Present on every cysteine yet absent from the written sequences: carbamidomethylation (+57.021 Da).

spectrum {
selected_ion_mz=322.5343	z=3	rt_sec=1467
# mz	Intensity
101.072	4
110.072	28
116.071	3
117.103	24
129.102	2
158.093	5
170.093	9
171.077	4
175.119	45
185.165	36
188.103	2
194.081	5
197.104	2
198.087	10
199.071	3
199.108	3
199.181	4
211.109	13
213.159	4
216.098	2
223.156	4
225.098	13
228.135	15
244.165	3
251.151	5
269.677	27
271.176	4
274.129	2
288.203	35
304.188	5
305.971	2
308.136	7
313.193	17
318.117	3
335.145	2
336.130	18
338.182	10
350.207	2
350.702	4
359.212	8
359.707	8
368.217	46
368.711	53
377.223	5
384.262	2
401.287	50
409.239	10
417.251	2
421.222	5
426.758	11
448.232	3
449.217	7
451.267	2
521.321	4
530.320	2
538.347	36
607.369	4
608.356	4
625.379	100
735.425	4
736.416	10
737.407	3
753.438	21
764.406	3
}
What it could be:
- IVQSHLIR [confident]
Modified residues: none
Formula: C43H76N14O11
Share of listed intensity explained: 79%
Backbone bonds with an ion: 7 of 7
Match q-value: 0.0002
From protein: Iron-only hydrogenase,electron-transferring subunit HymB-like (CD630_34060, Q180Q4)
Taxon: Clostridioides difficile
Stretches of unproven order: none
Fragment matches: [(175.119, "y1"), (288.203, "y2"), (401.287, "y3"), (538.347, "y4"), (269.677, "y4 2+"), (625.379, "y5"), (313.193, "y5 2+"), (753.438, "y6"), (377.223, "y6 2+"), (426.758, "y7 2+"), (213.159, "b2"), (158.093, "y1-NH3"), (271.176, "y2-NH3"), (384.262, "y3-NH3"), (521.321, "y4-NH3"), (607.369, "y5-H2O"), (608.356, "y5-NH3"), (304.188, "y5-H2O 2+"), (735.425, "y6-H2O"), (736.416, "y6-NH3"), (368.217, "y6-H2O 2+"), (368.711, "y6-NH3 2+"), (185.165, "a2"), (188.103, "int(QS-CO)"), (197.104, "int(SH-CO)"), (198.087, "int(QS-H2O)"), (216.098, "int(QS)"), (223.156, "int(HL-CO)"), (225.098, "int(SH)"), (228.135, "int(VQ)"), (251.151, "int(HL)"), (338.182, "int(SHL)"), (451.267, "int(SHLI)"), (101.072, "imm Q"), (110.072, "imm H")]

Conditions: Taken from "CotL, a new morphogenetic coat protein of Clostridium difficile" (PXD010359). Origin (species): Clostridioides difficile 630. The protease used was trypsin. Instrument: Q Exactive HF, HCD.